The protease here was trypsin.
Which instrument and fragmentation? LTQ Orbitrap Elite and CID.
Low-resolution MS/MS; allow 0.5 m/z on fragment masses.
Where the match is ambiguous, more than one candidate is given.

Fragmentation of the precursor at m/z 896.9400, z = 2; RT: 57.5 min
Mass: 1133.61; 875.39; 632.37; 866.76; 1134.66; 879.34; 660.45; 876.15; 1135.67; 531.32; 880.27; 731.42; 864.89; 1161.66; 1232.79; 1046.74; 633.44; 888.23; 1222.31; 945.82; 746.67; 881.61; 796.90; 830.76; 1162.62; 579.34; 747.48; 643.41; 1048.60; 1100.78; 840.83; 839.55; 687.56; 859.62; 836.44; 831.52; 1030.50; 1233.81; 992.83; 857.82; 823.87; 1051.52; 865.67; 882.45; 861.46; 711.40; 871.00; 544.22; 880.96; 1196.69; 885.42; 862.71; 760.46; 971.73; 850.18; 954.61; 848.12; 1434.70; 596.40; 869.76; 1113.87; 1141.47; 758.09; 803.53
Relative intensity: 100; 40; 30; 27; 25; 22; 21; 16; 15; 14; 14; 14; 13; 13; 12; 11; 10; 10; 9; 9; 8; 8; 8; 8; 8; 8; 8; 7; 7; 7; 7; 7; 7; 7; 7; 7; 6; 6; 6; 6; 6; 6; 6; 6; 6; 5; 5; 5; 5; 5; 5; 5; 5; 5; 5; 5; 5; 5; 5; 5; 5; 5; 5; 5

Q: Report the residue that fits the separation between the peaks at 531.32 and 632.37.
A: The residue matching the gap of 101.05 is threonine (T), residue mass 101.05.

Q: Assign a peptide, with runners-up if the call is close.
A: NGEM[Oxidation]LVSTDVVTGDLAR (confident, 99%)

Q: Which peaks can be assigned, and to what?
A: y(5) (531.32), b(5)-NH3 (544.22), y(6) (632.37), y(6) M+1 (633.44), b(6)-NH3 (643.41), b(6) (660.45), y(7) (731.42), prec-H2O++ (888.23), y(9) (945.82), y(10) (1046.74), y(11) (1133.61), y(11) M+1 (1134.66), b(11) (1161.66), b(11) M+1 (1162.62), y(12) (1232.79), y(12) M+1 (1233.81), b(14) (1434.70)

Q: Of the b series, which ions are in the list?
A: b6, b11 and b14.